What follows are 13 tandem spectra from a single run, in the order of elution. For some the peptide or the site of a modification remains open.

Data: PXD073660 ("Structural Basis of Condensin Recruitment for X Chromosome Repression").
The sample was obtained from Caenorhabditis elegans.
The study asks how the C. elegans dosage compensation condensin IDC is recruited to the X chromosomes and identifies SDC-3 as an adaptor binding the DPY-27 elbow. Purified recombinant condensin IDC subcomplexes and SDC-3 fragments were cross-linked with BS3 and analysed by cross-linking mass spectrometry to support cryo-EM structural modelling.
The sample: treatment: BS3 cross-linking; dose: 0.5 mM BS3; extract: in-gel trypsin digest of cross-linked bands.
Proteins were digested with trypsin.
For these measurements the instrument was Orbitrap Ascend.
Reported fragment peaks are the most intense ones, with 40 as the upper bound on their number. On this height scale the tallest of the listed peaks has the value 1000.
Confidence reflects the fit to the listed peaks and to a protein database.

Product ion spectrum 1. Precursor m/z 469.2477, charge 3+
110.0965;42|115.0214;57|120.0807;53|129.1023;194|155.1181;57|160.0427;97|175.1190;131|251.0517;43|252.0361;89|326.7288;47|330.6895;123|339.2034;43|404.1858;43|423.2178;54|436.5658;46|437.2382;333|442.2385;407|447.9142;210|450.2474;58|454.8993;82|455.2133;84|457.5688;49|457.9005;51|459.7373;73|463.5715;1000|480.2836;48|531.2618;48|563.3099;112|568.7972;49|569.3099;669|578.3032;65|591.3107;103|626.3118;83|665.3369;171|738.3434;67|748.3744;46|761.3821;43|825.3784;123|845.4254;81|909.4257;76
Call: (+26)-KDVKPM(ox)SQQFR (fairly high, 85%); none of these (very low, 15%)
Matched intensity: 43%; Neutral mass: 1404.721 Da
Fragment assignments:
110.0965;42 = unassigned|115.0214;57 = unassigned|120.0807;53 = Imm-F|129.1023;194 = unassigned|155.1181;57 = b1|160.0427;97 = unassigned|175.1190;131 = y1|251.0517;43 = unassigned|252.0361;89 = unassigned|326.7288;47 = unassigned|330.6895;123 = unassigned|339.2034;43 = unassigned|404.1858;43 = unassigned|423.2178;54 = y7-CH4SO++|436.5658;46 = unassigned|437.2382;333 = unassigned|442.2385;407 = unassigned|447.9142;210 = parent-CH4SO+++|450.2474;58 = y3|454.8993;82 = unassigned|455.2133;84 = y7++|457.5688;49 = unassigned|457.9005;51 = unassigned|459.7373;73 = unassigned|463.5715;1000 = parent-NH3+++|480.2836;48 = b4-NH3|531.2618;48 = unassigned|563.3099;112 = unassigned|568.7972;49 = y9++|569.3099;669 = unassigned|578.3032;65 = y4|591.3107;103 = unassigned|626.3118;83 = y10++|665.3369;171 = y5|738.3434;67 = unassigned|748.3744;46 = y6-CH4SO|761.3821;43 = unassigned|825.3784;123 = unassigned|845.4254;81 = y7-CH4SO|909.4257;76 = y7

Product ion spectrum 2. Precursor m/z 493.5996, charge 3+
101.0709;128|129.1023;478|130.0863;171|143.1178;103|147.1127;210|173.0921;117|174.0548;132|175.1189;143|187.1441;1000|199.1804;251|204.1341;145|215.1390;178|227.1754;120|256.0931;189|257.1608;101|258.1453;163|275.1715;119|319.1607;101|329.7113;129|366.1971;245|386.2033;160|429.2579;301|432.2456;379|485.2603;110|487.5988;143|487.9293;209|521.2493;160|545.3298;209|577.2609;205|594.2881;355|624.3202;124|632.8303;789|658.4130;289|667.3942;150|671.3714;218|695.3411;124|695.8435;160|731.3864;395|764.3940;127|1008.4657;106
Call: TIKKDEGIW(kyn)EQK (fairly high, 90%)
Matched intensity: 53%; Neutral mass: 1477.777 Da
Fragment assignments:
101.0709;128 = Imm-Q|129.1023;478 = y1-H2O|130.0863;171 = y1-NH3|143.1178;103 = unassigned|147.1127;210 = y1|173.0921;117 = unassigned|174.0548;132 = unassigned|175.1189;143 = unassigned|187.1441;1000 = a2|199.1804;251 = unassigned|204.1341;145 = unassigned|215.1390;178 = b2|227.1754;120 = unassigned|256.0931;189 = unassigned|257.1608;101 = y2-H2O|258.1453;163 = y2-NH3|275.1715;119 = y2|319.1607;101 = unassigned|329.7113;129 = unassigned|366.1971;245 = unassigned|386.2033;160 = y3-H2O|429.2579;301 = unassigned|432.2456;379 = unassigned|485.2603;110 = unassigned|487.5988;143 = parent-H2O+++|487.9293;209 = parent-NH3+++|521.2493;160 = unassigned|545.3298;209 = unassigned|577.2609;205 = y4-NH3|594.2881;355 = y4|624.3202;124 = y10-NH3++|632.8303;789 = y10++|658.4130;289 = unassigned|667.3942;150 = unassigned|671.3714;218 = unassigned|695.3411;124 = unassigned|695.8435;160 = unassigned|731.3864;395 = unassigned|764.3940;127 = y6|1008.4657;106 = y8

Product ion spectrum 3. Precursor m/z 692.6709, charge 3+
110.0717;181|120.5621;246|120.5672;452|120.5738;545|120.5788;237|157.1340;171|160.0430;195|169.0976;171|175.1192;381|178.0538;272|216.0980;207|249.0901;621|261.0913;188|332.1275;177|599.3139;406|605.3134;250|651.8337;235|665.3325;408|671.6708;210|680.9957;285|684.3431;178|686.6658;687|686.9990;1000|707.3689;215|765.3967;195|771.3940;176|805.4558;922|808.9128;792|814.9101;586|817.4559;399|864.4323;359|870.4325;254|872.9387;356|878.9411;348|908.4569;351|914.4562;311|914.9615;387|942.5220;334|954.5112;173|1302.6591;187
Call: M(ox)TAQSQVS(fo)WAHPEYIKR (fairly high, 85%); none of these (very low, 15%)
Matched intensity: 47%; Neutral mass: 2074.991 Da
Fragment assignments:
110.0717;181 = Imm-H|120.5621;246 = unassigned|120.5672;452 = unassigned|120.5738;545 = unassigned|120.5788;237 = unassigned|157.1340;171 = unassigned|160.0430;195 = unassigned|169.0976;171 = unassigned|175.1192;381 = y1|178.0538;272 = unassigned|216.0980;207 = internal QS|249.0901;621 = b2|261.0913;188 = unassigned|332.1275;177 = unassigned|599.3139;406 = unassigned|605.3134;250 = unassigned|651.8337;235 = unassigned|665.3325;408 = unassigned|671.6708;210 = unassigned|680.9957;285 = unassigned|684.3431;178 = unassigned|686.6658;687 = parent-H2O+++|686.9990;1000 = parent-NH3+++|707.3689;215 = y11++|765.3967;195 = unassigned|771.3940;176 = y12++|805.4558;922 = y6|808.9128;792 = unassigned|814.9101;586 = y13++|817.4559;399 = unassigned|864.4323;359 = unassigned|870.4325;254 = y14-NH3++|872.9387;356 = unassigned|878.9411;348 = y14++|908.4569;351 = unassigned|914.4562;311 = y15++|914.9615;387 = y15++ isotope|942.5220;334 = y7|954.5112;173 = unassigned|1302.6591;187 = unassigned

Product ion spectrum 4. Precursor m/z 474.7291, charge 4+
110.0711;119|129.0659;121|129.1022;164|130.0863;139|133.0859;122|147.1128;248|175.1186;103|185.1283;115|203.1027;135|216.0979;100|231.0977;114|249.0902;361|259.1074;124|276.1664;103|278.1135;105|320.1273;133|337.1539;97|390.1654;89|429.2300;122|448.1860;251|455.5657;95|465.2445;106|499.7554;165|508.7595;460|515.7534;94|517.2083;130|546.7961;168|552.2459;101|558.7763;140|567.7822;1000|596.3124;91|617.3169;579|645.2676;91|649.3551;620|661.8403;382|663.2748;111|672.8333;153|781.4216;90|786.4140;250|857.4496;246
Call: M(ox)TAQSQVSW(kyn)AHPEYIK (fairly high, 90%)
Matched intensity: 66%; Neutral mass: 1894.887 Da
Fragment assignments:
110.0711;119 = Imm-H|129.0659;121 = unassigned|129.1022;164 = y1-H2O|130.0863;139 = y1-NH3|133.0859;122 = unassigned|147.1128;248 = y1|175.1186;103 = unassigned|185.1283;115 = unassigned|203.1027;135 = unassigned|216.0979;100 = internal QS|231.0977;114 = unassigned|249.0902;361 = b2|259.1074;124 = unassigned|276.1664;103 = unassigned|278.1135;105 = internal SW(kyn)|320.1273;133 = b3|337.1539;97 = unassigned|390.1654;89 = internal PEY|429.2300;122 = y7++|448.1860;251 = b4|455.5657;95 = unassigned|465.2445;106 = unassigned|499.7554;165 = unassigned|508.7595;460 = unassigned|515.7534;94 = y8-NH3++|517.2083;130 = b5-H2O|546.7961;168 = unassigned|552.2459;101 = unassigned|558.7763;140 = y9-H2O++|567.7822;1000 = y9++|596.3124;91 = unassigned|617.3169;579 = y10++|645.2676;91 = b6-H2O|649.3551;620 = y5|661.8403;382 = unassigned|663.2748;111 = b6|672.8333;153 = y11-NH3++|781.4216;90 = unassigned|786.4140;250 = y6|857.4496;246 = y7

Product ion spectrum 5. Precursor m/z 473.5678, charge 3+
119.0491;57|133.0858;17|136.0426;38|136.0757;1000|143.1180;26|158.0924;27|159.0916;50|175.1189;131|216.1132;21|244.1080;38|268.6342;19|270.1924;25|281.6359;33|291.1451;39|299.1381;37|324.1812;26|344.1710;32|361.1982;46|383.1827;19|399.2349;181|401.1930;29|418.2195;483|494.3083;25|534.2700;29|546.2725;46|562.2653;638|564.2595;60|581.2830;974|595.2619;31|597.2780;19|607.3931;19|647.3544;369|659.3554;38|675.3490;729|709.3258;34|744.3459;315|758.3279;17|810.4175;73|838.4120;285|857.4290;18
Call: RLEM(diox)IYYGWR (fairly high, 90%)
Matched intensity: 92%; Neutral mass: 1417.682 Da
Fragment assignments:
119.0491;57 = unassigned|133.0858;17 = unassigned|136.0426;38 = unassigned|136.0757;1000 = Imm-Y|143.1180;26 = unassigned|158.0924;27 = y1-NH3|159.0916;50 = Imm-W|175.1189;131 = y1|216.1132;21 = internal GW-CO|244.1080;38 = internal GW|268.6342;19 = unassigned|270.1924;25 = b2|281.6359;33 = b4++|291.1451;39 = y4++|299.1381;37 = unassigned|324.1812;26 = unassigned|344.1710;32 = y2-NH3|361.1982;46 = y2|383.1827;19 = unassigned|399.2349;181 = b3|401.1930;29 = y3-NH3|418.2195;483 = y3|494.3083;25 = unassigned|534.2700;29 = a4|546.2725;46 = unassigned|562.2653;638 = b4|564.2595;60 = y4-NH3|581.2830;974 = y4|595.2619;31 = unassigned|597.2780;19 = unassigned|607.3931;19 = unassigned|647.3544;369 = a5|659.3554;38 = unassigned|675.3490;729 = b5|709.3258;34 = unassigned|744.3459;315 = y5|758.3279;17 = unassigned|810.4175;73 = a6|838.4120;285 = b6|857.4290;18 = y6

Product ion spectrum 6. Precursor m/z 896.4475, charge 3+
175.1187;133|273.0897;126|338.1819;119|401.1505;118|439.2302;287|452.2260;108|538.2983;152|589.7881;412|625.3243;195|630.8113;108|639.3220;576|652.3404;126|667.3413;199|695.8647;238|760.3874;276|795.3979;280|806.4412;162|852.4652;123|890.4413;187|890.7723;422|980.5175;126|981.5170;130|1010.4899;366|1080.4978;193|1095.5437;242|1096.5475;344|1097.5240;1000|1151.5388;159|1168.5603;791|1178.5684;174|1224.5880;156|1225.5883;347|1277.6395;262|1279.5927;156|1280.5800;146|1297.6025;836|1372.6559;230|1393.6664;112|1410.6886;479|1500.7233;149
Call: (cam)-SKKYELDQEVIEASNTQEVTYR (very low, 30%); SK(cam)KYELDQEVIEASNTQEVTYR (very low, 15%); SKK(cam)YELDQEVIEASNTQEVTYR (very low, 15%); SKKYE(cam)LDQEVIEASNTQEVTYR (very low, 5%); none of these (very low, 35%)
Neutral mass: 2686.321 Da
Fragment assignments (best match):
175.1187;133 = y1|273.0897;126 = unassigned|338.1819;119 = y2|401.1505;118 = unassigned|439.2302;287 = y3|452.2260;108 = unassigned|538.2983;152 = y4|589.7881;412 = b9++|625.3243;195 = unassigned|630.8113;108 = b10-NH3++|639.3220;576 = b10++|652.3404;126 = unassigned|667.3413;199 = y5|695.8647;238 = b11++|760.3874;276 = b12++|795.3979;280 = y6|806.4412;162 = b6|852.4652;123 = unassigned|890.4413;187 = parent-H2O+++|890.7723;422 = parent-NH3+++|980.5175;126 = unassigned|981.5170;130 = unassigned|1010.4899;366 = y8|1080.4978;193 = y9-NH3|1095.5437;242 = unassigned|1096.5475;344 = unassigned|1097.5240;1000 = y9|1151.5388;159 = y10-NH3|1168.5603;791 = y10|1178.5684;174 = b9|1224.5880;156 = unassigned|1225.5883;347 = unassigned|1277.6395;262 = b10|1279.5927;156 = y11-H2O|1280.5800;146 = y11-NH3|1297.6025;836 = y11|1372.6559;230 = unassigned|1393.6664;112 = y12-NH3|1410.6886;479 = y12|1500.7233;149 = unassigned

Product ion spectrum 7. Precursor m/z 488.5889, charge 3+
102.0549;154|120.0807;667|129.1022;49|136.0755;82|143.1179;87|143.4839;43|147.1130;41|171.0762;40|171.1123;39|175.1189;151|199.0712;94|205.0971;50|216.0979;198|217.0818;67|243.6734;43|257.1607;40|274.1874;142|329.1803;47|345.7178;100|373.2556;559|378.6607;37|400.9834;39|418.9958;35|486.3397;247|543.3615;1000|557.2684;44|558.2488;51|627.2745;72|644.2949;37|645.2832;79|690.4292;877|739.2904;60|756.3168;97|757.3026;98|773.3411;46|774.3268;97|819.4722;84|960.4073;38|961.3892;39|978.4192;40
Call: TNIN(deam)NSEFGIVVR (low, 50%); TNINN(deam)SEFGIVVR (low, 45%)
Neutral mass: 1462.745 Da
Fragment assignments (best match):
102.0549;154 = Imm-E|120.0807;667 = Imm-F|129.1022;49 = unassigned|136.0755;82 = unassigned|143.1179;87 = internal GI-CO|143.4839;43 = unassigned|147.1130;41 = unassigned|171.0762;40 = unassigned|171.1123;39 = internal GI|175.1189;151 = y1|199.0712;94 = b2-NH3|205.0971;50 = internal FG|216.0979;198 = b2|217.0818;67 = internal SE|243.6734;43 = y4++|257.1607;40 = y2-NH3|274.1874;142 = y2|329.1803;47 = b3|345.7178;100 = y6++|373.2556;559 = y3|378.6607;37 = unassigned|400.9834;39 = unassigned|418.9958;35 = unassigned|486.3397;247 = y4|543.3615;1000 = y5|557.2684;44 = unassigned|558.2488;51 = b5|627.2745;72 = b6-H2O|644.2949;37 = unassigned|645.2832;79 = b6|690.4292;877 = y6|739.2904;60 = unassigned|756.3168;97 = b7-H2O|757.3026;98 = b7-NH3|773.3411;46 = unassigned|774.3268;97 = b7|819.4722;84 = y7|960.4073;38 = b9-H2O|961.3892;39 = b9-NH3|978.4192;40 = b9

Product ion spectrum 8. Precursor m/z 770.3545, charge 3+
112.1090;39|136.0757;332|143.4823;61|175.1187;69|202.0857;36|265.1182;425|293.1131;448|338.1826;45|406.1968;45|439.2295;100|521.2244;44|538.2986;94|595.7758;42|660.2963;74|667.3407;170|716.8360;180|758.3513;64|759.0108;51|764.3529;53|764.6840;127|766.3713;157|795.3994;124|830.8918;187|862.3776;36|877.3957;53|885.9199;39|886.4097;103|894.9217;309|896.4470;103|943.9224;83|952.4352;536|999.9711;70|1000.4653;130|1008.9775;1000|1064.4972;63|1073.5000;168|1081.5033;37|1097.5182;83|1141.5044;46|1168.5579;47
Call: YELDQEVIEASNTQEVTYR with a sodium ion in place of a proton (+21.982 Da) (unlocalised) (fairly high, 90%)
Neutral mass: 2308.042 Da
Fragment assignments:
112.1090;39 = unassigned|136.0757;332 = Imm-Y|143.4823;61 = unassigned|175.1187;69 = y1|202.0857;36 = unassigned|265.1182;425 = a2|293.1131;448 = b2|338.1826;45 = y2|406.1968;45 = b3|439.2295;100 = y3|521.2244;44 = b4|538.2986;94 = y4|595.7758;42 = unassigned|660.2963;74 = y11++|667.3407;170 = y5|716.8360;180 = y12++|758.3513;64 = unassigned|759.0108;51 = unassigned|764.3529;53 = parent-H2O+++|764.6840;127 = parent-NH3+++|766.3713;157 = y13++|795.3994;124 = y6|830.8918;187 = y14++|862.3776;36 = unassigned|877.3957;53 = b7|885.9199;39 = y15-H2O++|886.4097;103 = y15-NH3++|894.9217;309 = y15++|896.4470;103 = y7|943.9224;83 = y16-NH3++|952.4352;536 = y16++|999.9711;70 = y17-H2O++|1000.4653;130 = y17-NH3++|1008.9775;1000 = y17++|1064.4972;63 = y18-H2O++|1073.5000;168 = y18++|1081.5033;37 = unassigned|1097.5182;83 = y9|1141.5044;46 = b9|1168.5579;47 = y10

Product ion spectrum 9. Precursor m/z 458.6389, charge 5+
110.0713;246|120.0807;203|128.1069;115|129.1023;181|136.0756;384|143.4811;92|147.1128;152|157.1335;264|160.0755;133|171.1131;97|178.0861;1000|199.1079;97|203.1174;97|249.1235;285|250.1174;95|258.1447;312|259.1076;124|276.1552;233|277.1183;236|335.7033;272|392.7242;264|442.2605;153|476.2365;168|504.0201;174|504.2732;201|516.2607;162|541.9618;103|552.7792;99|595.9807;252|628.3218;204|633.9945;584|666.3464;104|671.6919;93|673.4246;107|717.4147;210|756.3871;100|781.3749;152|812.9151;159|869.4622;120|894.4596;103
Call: (ac)-YALNYQRPPLHIDKFDEK (fairly high, 85%); none of these (very low, 15%)
Matched intensity: 61%; Neutral mass: 2288.158 Da
Fragment assignments:
110.0713;246 = Imm-H|120.0807;203 = Imm-F|128.1069;115 = unassigned|129.1023;181 = y1-H2O|136.0756;384 = Imm-Y|143.4811;92 = unassigned|147.1128;152 = y1|157.1335;264 = unassigned|160.0755;133 = unassigned|171.1131;97 = unassigned|178.0861;1000 = a1|199.1079;97 = unassigned|203.1174;97 = unassigned|249.1235;285 = a2|250.1174;95 = unassigned|258.1447;312 = y2-H2O|259.1076;124 = b2-H2O|276.1552;233 = y2|277.1183;236 = b2|335.7033;272 = unassigned|392.7242;264 = unassigned|442.2605;153 = unassigned|476.2365;168 = b7++|504.0201;174 = unassigned|504.2732;201 = unassigned|516.2607;162 = y8++|541.9618;103 = unassigned|552.7792;99 = unassigned|595.9807;252 = y14+++|628.3218;204 = unassigned|633.9945;584 = y15+++|666.3464;104 = y5|671.6919;93 = y16+++|673.4246;107 = unassigned|717.4147;210 = unassigned|756.3871;100 = unassigned|781.3749;152 = y6|812.9151;159 = unassigned|869.4622;120 = unassigned|894.4596;103 = y7

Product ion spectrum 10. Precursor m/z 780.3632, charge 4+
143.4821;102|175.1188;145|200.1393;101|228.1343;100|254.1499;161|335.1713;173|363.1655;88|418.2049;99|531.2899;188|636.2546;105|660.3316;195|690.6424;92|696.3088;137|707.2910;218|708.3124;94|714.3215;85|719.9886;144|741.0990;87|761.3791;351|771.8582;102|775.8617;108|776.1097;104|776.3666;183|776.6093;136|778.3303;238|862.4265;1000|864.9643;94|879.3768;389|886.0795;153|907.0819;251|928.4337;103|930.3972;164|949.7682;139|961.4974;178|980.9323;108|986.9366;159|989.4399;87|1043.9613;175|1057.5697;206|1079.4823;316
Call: GTLQTM(ox)MAENIRDNTELNAVTTELQDR + a potassium ion in place of a proton (+37.956 Da) (site open) (very low, 20%); GTLQTMM(ox)AENIRDNTELNAVTTELQDR plus a potassium ion in place of a proton (+37.956 Da), site not determined (very low, 20%); none of these (low, 60%)
Neutral mass: 3117.424 Da
Fragment assignments (best match):
143.4821;102 = unassigned|175.1188;145 = y1|200.1393;101 = internal NI-CO|228.1343;100 = internal NI|254.1499;161 = b3-H2O|335.1713;173 = unassigned|363.1655;88 = unassigned|418.2049;99 = y3|531.2899;188 = y4|636.2546;105 = unassigned|660.3316;195 = y5|690.6424;92 = unassigned|696.3088;137 = unassigned|707.2910;218 = unassigned|708.3124;94 = unassigned|714.3215;85 = unassigned|719.9886;144 = unassigned|741.0990;87 = unassigned|761.3791;351 = y6|771.8582;102 = unassigned|775.8617;108 = parent-H2O++++|776.1097;104 = parent-NH3++++|776.3666;183 = parent-NH3++++ isotope|776.6093;136 = unassigned|778.3303;238 = unassigned|862.4265;1000 = y7|864.9643;94 = unassigned|879.3768;389 = unassigned|886.0795;153 = unassigned|907.0819;251 = y23+++|928.4337;103 = unassigned|930.3972;164 = b16++|949.7682;139 = y24+++|961.4974;178 = y8|980.9323;108 = unassigned|986.9366;159 = b17++|989.4399;87 = unassigned|1043.9613;175 = b18++|1057.5697;206 = unassigned|1079.4823;316 = b19++

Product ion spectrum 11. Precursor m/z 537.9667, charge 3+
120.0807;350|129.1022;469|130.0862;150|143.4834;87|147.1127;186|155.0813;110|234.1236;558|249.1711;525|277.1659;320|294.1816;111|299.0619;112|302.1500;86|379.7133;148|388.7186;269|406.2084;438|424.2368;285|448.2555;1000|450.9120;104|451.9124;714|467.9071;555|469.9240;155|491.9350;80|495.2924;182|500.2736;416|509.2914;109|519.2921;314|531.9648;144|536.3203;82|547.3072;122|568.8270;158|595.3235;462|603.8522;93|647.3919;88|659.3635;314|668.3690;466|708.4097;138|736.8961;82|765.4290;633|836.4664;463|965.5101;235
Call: (+26)-LHELKEAGLFPGFK (fairly high, 90%)
Matched intensity: 75%; Neutral mass: 1610.878 Da
Fragment assignments:
120.0807;350 = Imm-F|129.1022;469 = y1-H2O|130.0862;150 = y1-NH3|143.4834;87 = unassigned|147.1127;186 = y1|155.0813;110 = internal PG|234.1236;558 = unassigned|249.1711;525 = a2|277.1659;320 = b2|294.1816;111 = y2|299.0619;112 = unassigned|302.1500;86 = internal FPG|379.7133;148 = b6-H2O++|388.7186;269 = b6++|406.2084;438 = b3|424.2368;285 = b7++|448.2555;1000 = y4|450.9120;104 = unassigned|451.9124;714 = unassigned|467.9071;555 = unassigned|469.9240;155 = unassigned|491.9350;80 = unassigned|495.2924;182 = unassigned|500.2736;416 = internal ELKE|509.2914;109 = b9++|519.2921;314 = b4|531.9648;144 = parent-H2O+++|536.3203;82 = unassigned|547.3072;122 = y10++|568.8270;158 = unassigned|595.3235;462 = y5|603.8522;93 = y11++|647.3919;88 = b5|659.3635;314 = y12-H2O++|668.3690;466 = y12++|708.4097;138 = y6|736.8961;82 = y13++|765.4290;633 = y7|836.4664;463 = y8|965.5101;235 = y9

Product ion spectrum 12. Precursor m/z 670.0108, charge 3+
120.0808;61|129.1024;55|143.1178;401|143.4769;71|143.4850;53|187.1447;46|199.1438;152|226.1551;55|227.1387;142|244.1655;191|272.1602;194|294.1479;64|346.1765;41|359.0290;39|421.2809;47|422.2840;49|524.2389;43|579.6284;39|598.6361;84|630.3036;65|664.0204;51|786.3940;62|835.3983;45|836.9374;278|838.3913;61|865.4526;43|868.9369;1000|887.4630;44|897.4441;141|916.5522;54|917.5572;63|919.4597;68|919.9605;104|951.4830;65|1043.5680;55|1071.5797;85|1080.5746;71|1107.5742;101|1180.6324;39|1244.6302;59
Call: not identified
Neutral mass: 2007.011 Da

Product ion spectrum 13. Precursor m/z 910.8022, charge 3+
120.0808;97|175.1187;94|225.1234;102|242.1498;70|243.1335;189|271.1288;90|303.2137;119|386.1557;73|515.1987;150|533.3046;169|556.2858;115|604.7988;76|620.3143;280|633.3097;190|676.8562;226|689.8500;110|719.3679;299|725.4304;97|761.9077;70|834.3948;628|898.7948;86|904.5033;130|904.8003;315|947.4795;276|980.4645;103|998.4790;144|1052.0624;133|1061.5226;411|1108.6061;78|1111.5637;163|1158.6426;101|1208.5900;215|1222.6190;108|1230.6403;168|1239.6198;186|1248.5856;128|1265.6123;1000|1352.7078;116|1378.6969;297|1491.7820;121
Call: (ac)-EVDEINKQLQLLGFNIDADTEKR (fairly high, 85%); none of these (very low, 15%)
Matched intensity: 92%; Neutral mass: 2729.385 Da
Fragment assignments:
120.0808;97 = Imm-F|175.1187;94 = y1|225.1234;102 = unassigned|242.1498;70 = internal QL|243.1335;189 = a2|271.1288;90 = b2|303.2137;119 = y2|386.1557;73 = b3|515.1987;150 = b4|533.3046;169 = y4|556.2858;115 = b9++|604.7988;76 = y10++|620.3143;280 = b10++|633.3097;190 = y11++|676.8562;226 = b11++|689.8500;110 = y12++|719.3679;299 = y6|725.4304;97 = unassigned|761.9077;70 = b13++|834.3948;628 = y7|898.7948;86 = unassigned|904.5033;130 = unassigned|904.8003;315 = parent-H2O+++|947.4795;276 = y8|980.4645;103 = b8-H2O|998.4790;144 = b8|1052.0624;133 = y18++|1061.5226;411 = y9|1108.6061;78 = y19++|1111.5637;163 = b9|1158.6426;101 = unassigned|1208.5900;215 = y10|1222.6190;108 = unassigned|1230.6403;168 = y21++|1239.6198;186 = b10|1248.5856;128 = y11-NH3|1265.6123;1000 = y11|1352.7078;116 = b11|1378.6969;297 = y12|1491.7820;121 = y13